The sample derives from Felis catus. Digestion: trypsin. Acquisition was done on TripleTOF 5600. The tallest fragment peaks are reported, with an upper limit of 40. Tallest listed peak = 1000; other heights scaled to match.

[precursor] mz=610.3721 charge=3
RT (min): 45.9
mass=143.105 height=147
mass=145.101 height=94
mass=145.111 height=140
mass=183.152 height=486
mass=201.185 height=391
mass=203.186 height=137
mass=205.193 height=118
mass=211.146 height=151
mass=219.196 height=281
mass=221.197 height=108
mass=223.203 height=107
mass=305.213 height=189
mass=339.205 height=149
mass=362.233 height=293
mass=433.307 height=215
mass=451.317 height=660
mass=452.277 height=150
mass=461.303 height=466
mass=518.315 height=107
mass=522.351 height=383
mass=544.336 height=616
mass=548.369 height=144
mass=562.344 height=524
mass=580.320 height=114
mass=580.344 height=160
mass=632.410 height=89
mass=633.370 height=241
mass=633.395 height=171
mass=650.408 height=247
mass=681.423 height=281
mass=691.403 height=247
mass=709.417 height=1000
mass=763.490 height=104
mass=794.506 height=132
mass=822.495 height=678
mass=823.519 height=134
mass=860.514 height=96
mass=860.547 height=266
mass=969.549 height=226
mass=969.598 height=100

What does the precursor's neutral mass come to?
(m/z − 1.00728) × 3 = 1828.094 Da.

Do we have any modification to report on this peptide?
Yes, this peptide carries an iTRAQ 8-plex tag on the N-terminus and an iTRAQ 8-plex tag on K11.

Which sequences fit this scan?
[+304.2054]-GVTFLFPIQAK[+304.2054]
Estimated confidence: 99%

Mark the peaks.
305.213 [intact tag] | 362.233 [b1] | 433.307 [a2] | 451.317 [y1] | 461.303 [b2] | 522.351 [y2] | 544.336 [b3-H2O] | 562.344 [b3] | 633.395 [y3-NH3] | 650.408 [y3] | 681.423 [a4] | 691.403 [b4-H2O] | 709.417 [b4] | 763.490 [y4] | 794.506 [a5] | 822.495 [b5] | 860.547 [y5] | 969.549 [b6]

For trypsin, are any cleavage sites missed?
No, none.